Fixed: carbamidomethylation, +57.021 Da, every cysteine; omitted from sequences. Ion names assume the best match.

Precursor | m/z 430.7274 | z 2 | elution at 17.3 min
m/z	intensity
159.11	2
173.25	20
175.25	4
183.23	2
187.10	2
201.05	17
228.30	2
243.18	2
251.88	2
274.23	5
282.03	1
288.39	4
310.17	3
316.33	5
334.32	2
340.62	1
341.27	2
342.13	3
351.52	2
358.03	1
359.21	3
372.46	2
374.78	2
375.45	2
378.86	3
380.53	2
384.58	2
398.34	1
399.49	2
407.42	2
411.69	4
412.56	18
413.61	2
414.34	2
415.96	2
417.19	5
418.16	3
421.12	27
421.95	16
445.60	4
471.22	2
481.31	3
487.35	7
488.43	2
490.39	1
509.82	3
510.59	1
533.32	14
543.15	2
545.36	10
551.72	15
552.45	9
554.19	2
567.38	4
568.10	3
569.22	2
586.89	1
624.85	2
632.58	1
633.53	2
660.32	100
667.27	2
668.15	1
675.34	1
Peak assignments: 175.25 -> y1, 359.21 -> y3, 545.36 -> y5, 660.32 -> y6, 201.05 -> b2, 316.33 -> b3, 471.22 -> y4-NH3, 173.25 -> a2
Possible peptides:
1) TVDGELAR: 0.99
Precursor mass error: +0.3 ppm
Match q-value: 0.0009
Observed mass: 859.440 Da

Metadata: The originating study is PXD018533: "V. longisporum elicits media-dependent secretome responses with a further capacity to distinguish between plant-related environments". Sample origin: Verticillium longisporum. Experimental condition: strain: Vl43; material: culture supernatant (exoproteome); medium: simulated xylem medium; time: 4 days in test medium after 4 days pre-culture. Proteins were subjected to digestion with trypsin. Instrument: LTQ Orbitrap Velos (fragmentation by CID). Fragment m/z values are accurate only to about 0.5.